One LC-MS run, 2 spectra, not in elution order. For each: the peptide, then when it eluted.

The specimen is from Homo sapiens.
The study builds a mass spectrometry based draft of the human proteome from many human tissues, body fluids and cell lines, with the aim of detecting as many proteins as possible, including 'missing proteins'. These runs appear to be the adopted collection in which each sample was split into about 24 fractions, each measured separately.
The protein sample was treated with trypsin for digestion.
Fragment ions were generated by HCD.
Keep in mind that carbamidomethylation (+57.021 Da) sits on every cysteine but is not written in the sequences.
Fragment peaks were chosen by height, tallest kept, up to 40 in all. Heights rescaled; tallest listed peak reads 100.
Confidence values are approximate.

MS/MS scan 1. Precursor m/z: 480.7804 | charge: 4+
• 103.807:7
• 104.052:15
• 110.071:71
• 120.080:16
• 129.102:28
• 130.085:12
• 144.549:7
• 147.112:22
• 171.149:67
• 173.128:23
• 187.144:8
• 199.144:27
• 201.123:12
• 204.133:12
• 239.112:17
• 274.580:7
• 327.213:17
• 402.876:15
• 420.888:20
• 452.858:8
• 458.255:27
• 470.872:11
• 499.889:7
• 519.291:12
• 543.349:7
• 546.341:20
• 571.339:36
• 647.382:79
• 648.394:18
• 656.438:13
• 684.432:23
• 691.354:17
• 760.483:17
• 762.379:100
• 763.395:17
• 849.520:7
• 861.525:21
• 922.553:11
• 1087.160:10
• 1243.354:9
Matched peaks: 147.11 = y1 +K | 204.13 = y2 +G | 546.34 = y5 +SRV | 647.38 = y6 +T | 861.53 = y8 +TI | 327.21 = b3 +RAV | 458.26 = b4 +M | 571.34 = b5 +L | 684.43 = b6 +L | 129.10 = y1-H2O | 130.09 = y1-NH3 | 239.11 = internal HT | 104.05 = imm M | 110.07 = imm H
Putative peptide: RAVMLLHTHTITSRVGK - 0.99
Eluted at 29.0 min

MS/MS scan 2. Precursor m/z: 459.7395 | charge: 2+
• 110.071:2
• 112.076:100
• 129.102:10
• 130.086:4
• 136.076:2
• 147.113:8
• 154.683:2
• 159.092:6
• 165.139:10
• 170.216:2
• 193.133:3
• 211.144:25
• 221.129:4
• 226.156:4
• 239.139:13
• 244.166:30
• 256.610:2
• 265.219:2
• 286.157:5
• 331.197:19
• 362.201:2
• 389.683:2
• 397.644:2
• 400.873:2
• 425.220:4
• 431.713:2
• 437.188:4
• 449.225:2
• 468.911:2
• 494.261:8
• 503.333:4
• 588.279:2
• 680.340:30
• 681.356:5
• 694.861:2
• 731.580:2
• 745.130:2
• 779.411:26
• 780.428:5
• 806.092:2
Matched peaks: 147.11 = y1 +K | 244.17 = y2 +P | 331.20 = y3 +S | 494.26 = y4 +Y | 680.34 = y5 +W | 779.41 = y6 +V | 239.14 = b2 +[+42.0106]-PV | 425.22 = b3 +W | 588.28 = b4 +Y | 129.10 = y1-H2O | 130.09 = y1-NH3 | 226.16 = y2-H2O | 221.13 = b2-H2O | 112.08 = a1 | 211.14 = a2 | 286.16 = internal VW | 136.08 = imm Y | 159.09 = imm W
Putative peptide: [+42.0106]-PVWYSPK - 0.99
Eluted at 38.1 min